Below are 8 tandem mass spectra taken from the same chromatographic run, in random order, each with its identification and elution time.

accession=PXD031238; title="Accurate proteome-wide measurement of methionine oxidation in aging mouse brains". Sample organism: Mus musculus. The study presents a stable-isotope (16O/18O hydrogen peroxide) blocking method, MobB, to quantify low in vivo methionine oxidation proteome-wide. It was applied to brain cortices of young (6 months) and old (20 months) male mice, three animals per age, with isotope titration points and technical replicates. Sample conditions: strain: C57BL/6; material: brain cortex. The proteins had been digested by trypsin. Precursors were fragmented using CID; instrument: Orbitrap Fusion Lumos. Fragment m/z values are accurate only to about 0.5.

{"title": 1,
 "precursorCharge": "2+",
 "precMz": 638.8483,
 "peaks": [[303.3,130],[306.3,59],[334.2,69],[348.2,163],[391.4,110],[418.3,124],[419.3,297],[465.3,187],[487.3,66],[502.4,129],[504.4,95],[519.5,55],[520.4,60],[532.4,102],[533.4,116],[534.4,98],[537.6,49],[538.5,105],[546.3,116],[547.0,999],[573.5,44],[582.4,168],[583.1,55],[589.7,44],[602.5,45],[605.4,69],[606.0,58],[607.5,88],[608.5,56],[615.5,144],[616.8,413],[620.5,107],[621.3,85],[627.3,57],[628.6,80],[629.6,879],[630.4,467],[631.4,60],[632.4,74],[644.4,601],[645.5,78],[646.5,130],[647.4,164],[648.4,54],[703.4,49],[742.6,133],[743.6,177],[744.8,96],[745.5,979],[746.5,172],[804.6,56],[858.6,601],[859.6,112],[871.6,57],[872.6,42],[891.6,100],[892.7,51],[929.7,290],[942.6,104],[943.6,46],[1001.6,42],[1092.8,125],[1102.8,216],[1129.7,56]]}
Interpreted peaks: y3 +KDR = 418.3; y5 +PE = 644.4; y6 +T = 745.5; y7 +I = 858.6; y8 +A = 929.7; y8^2 = 465.3; y9 +Y = 1092.8; y9^2 = 547.0; y10^2 +A = 582.4; b3 +LAY = 348.2; b4 +A = 419.3; b5 +I = 532.4; b8 +TPE = 859.6; b10 +KD = 1102.8; b6-H2O = 615.5; a4 = 391.4; a5 = 504.4; precursor-H2O^2 = 629.6; y5 iso1 = 645.5; y6 iso1 = 746.5
Candidates:
* LAYAITPEKDR - 99%
tR = 29.2 min

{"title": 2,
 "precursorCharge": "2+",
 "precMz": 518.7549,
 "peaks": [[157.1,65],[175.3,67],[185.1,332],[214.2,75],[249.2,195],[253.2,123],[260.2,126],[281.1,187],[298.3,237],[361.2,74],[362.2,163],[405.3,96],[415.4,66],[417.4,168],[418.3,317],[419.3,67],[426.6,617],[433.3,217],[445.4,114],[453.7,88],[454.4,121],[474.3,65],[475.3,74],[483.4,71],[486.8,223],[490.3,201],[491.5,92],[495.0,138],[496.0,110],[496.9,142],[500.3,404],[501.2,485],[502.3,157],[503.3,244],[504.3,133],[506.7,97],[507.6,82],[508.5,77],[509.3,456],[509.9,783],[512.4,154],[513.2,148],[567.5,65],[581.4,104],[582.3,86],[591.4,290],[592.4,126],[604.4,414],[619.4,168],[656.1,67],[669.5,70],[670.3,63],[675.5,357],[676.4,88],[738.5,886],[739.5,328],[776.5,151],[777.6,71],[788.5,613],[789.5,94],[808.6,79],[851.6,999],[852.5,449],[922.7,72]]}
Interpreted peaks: y1 +R = 175.3; y2 +W = 361.2; y3 +G = 418.3; y4 +W = 604.4; y5 +A = 675.5; y6 +L = 788.5; b2 +TM[+15.9949] = 249.2; b3 +L = 362.2; b4 +A = 433.3; b5 +W = 619.4; y1-H2O = 157.1; b4-H2O = 415.4; a4 = 405.3; a5 = 591.4; precursor-H2O^2 = 509.9; y3 iso1 = 419.3; y6 iso1 = 789.5
Candidates:
* TM[+15.9949]LAWGWR - 99%
tR = 53.8 min

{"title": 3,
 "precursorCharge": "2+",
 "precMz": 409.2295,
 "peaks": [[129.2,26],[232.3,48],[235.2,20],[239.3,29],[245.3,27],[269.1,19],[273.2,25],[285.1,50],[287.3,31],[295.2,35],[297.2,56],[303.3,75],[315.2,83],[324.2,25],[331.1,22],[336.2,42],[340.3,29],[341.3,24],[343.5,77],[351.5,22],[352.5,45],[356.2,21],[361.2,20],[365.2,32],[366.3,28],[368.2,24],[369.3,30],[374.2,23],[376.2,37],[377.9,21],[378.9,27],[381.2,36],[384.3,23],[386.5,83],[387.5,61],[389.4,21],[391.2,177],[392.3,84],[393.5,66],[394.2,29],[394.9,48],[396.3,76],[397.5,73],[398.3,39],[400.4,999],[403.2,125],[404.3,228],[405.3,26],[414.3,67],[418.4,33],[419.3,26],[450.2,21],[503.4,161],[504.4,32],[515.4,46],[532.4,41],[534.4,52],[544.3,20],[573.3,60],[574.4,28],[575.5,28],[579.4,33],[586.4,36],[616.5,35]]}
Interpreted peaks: y2 +GR = 232.3; y3 +A = 303.3; y4 +T = 404.3; y5 +V = 503.4; y6 +L = 616.5; b4 = 315.2; b5 +V = 414.3; b6 +T = 515.4; b7 +A = 586.4; b4-H2O = 297.2; b5-H2O = 396.3; precursor-H2O^2 = 400.4; y4 iso1 = 405.3; y5 iso1 = 504.4
Candidates:
* GGSLVTAGR - 99%
tR = 21.4 min

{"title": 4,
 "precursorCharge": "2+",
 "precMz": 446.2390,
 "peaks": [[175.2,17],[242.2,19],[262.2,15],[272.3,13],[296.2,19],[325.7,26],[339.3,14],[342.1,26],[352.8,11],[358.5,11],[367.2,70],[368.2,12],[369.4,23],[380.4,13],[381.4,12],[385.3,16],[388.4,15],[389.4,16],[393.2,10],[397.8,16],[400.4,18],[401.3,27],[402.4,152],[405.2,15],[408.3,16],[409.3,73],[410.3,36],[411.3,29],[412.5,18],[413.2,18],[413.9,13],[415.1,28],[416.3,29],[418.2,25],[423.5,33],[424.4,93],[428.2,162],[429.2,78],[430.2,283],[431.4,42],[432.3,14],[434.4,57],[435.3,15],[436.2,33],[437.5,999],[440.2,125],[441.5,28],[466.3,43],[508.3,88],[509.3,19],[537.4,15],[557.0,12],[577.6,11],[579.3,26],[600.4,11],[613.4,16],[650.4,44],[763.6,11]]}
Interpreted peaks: y3 +M[+15.9949]SR = 409.3; y4 +V = 508.3; y5 +A = 579.3; y6 +A = 650.4; y6^2 = 325.7; b4-NH3 = 367.2; b5-NH3 = 466.3; precursor-H2O^2 = 437.5; b4-NH3 iso1 = 368.2; y4 iso1 = 509.3
Candidates:
* QIAAVM[+15.9949]SR - 99%
tR = 19.1 min

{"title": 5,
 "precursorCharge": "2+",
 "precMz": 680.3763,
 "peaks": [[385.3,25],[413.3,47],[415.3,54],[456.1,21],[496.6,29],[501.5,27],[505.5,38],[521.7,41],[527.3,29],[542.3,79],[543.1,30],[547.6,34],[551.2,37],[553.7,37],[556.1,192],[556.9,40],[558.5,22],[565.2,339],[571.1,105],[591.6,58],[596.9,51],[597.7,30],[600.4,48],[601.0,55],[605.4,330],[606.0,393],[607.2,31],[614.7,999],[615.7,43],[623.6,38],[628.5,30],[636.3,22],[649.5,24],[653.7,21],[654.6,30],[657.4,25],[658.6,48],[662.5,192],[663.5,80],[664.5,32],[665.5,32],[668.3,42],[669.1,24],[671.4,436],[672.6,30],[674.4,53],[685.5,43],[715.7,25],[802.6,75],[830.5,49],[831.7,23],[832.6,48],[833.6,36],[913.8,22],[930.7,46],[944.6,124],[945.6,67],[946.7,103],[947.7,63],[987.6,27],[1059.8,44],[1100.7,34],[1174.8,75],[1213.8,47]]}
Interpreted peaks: y4 = 501.5; y5 +L = 614.7; y6 +T = 715.7; y7 +S = 802.6; y8 +Q = 930.7; y9 +E = 1059.8; y10 +D = 1174.8; b5 = 558.5; b9 = 987.6; b10 +L = 1100.7; b11 +L = 1213.8; b4-NH3 = 413.3; b6-NH3 = 628.5; precursor-H2O^2 = 671.4; y5 iso1 = 615.7
Candidates:
* GKDEQSTLQLLK - 99%
tR = 36.9 min

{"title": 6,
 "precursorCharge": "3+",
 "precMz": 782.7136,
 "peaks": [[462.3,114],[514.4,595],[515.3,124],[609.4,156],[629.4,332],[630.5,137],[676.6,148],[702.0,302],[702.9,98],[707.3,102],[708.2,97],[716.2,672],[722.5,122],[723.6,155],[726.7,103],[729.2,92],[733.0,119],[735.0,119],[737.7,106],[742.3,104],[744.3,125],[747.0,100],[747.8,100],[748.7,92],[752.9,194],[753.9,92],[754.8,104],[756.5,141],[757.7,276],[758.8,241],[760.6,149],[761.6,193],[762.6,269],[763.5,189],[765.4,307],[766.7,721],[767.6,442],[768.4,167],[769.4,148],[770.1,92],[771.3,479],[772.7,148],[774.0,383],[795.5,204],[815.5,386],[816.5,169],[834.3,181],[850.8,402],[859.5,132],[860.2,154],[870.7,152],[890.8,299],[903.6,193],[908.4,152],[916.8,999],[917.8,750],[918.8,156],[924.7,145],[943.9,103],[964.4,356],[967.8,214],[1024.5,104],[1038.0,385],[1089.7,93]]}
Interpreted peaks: y5 = 514.4; y6 +D = 629.4; y7 +W = 815.5; y12^2 = 676.6; y13^2 +I = 733.0; y16^2 +LDS = 890.8; y17^2 +F = 964.4; y18^2 +F = 1038.0; b7 = 795.5; b13^2 = 716.2; b14^2 +T = 766.7; b15^2 +W = 859.5; b16^2 +D = 916.8; y5 iso1 = 515.3; y6 iso1 = 630.5; y7 iso1 = 816.5
Candidates:
* SGQFFLDSIAHNITWDPAGNR - 99%
tR = 75.6 min

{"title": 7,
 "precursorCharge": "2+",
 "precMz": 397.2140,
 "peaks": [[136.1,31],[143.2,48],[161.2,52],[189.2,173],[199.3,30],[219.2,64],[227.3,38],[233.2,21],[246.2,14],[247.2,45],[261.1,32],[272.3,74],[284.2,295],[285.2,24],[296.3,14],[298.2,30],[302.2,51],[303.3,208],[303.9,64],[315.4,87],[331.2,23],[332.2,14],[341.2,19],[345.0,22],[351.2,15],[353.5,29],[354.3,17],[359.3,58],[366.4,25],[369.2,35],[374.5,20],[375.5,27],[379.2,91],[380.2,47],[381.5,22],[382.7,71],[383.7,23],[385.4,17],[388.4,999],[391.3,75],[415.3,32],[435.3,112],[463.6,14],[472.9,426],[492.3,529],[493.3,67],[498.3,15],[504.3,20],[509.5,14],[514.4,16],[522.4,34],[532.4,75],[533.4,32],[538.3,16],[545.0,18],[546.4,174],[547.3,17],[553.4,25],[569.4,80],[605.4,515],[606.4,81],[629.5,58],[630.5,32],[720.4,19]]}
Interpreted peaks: y2 +PR = 272.3; y3 +Y = 435.3; y4 +G = 492.3; y5 +I = 605.4; y5^2 = 303.3; b2 +ST = 189.2; b3 +I = 302.2; b4 +G = 359.3; b5 +Y = 522.4; b3-H2O = 284.2; b5-H2O = 504.3; a2 = 161.2; a4 = 331.2; precursor-H2O^2 = 388.4; imm(Y) = 136.1; y4 iso1 = 493.3; y5 iso1 = 606.4
Candidates:
* STIGYPR - 98%
tR = 25.0 min

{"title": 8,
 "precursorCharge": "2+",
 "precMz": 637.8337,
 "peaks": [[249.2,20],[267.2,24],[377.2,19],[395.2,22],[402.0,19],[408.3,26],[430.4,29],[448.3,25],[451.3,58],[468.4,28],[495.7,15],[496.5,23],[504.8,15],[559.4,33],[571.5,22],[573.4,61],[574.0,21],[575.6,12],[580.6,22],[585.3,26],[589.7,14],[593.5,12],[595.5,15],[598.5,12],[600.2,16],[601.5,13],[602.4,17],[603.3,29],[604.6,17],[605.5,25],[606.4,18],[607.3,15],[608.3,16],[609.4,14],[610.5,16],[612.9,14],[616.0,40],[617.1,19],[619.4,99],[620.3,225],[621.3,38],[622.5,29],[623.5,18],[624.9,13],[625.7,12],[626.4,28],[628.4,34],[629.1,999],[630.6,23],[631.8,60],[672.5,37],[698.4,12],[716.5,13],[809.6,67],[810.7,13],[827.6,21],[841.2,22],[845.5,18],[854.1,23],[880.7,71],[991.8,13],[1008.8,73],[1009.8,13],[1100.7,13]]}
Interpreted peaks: y4 = 430.4; y5 +E = 559.4; y6 +L = 672.5; y7 +H = 809.6; y8 +A = 880.7; y9 +Q = 1008.8; y10^2 +H = 573.4; b2 +EH = 267.2; b3 +Q = 395.2; b5 +AH = 603.3; b4-H2O = 448.3; b5-H2O = 585.3; b7-H2O = 827.6; precursor-H2O^2 = 629.1; y7 iso1 = 810.7; y9 iso1 = 1009.8
Candidates:
* EHQAHLEALAR - 99%
tR = 21.6 min